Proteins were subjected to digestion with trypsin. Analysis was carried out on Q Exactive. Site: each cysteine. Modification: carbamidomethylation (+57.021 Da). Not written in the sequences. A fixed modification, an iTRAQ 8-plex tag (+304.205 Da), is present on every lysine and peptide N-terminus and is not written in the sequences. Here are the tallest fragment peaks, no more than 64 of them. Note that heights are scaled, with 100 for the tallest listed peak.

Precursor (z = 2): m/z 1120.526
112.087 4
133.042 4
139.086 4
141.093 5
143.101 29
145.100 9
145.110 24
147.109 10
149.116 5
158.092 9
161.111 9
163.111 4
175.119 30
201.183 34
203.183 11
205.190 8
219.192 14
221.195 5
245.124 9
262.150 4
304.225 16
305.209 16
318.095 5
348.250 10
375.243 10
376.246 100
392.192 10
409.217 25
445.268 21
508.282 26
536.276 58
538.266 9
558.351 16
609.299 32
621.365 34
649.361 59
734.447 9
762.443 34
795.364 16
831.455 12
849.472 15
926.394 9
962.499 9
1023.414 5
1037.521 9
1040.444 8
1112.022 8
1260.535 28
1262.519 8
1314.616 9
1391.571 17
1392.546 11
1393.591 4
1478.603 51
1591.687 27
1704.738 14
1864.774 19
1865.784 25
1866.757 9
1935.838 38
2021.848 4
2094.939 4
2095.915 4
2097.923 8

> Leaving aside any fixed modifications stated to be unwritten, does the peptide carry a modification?
Yes. Present: oxidation on M10.

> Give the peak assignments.
175.119 -> y1 +R | 926.394 -> y8 | 1040.444 -> y9 +N | 1260.535 -> y11 +GY | 1391.571 -> y12 +M | 1478.603 -> y13 +S | 1591.687 -> y14 +I | 1704.738 -> y15 +L | 1864.774 -> y16 +C | 376.246 -> b1 +A | 536.276 -> b2 +C | 649.361 -> b3 +L | 762.443 -> b4 +I | 849.472 -> b5 +S | 1037.521 -> b7 +MG | 1314.616 -> b9 +YN | 158.092 -> y1-NH3 | 1023.414 -> y9-NH3 | 831.455 -> b5-H2O | 962.499 -> b6-H2O | 348.250 -> a1 | 508.282 -> a2 | 621.365 -> a3 | 734.447 -> a4 | 1112.022 -> precursor-NH3++ | 112.087 -> immonium R-NH3 | 133.042 -> immonium C(cam) | 305.209 -> intact tag | 1865.784 -> y16 13C

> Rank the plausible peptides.
ACLISMGYNM[Oxidation]GEAEFAR
Probability correct: 99%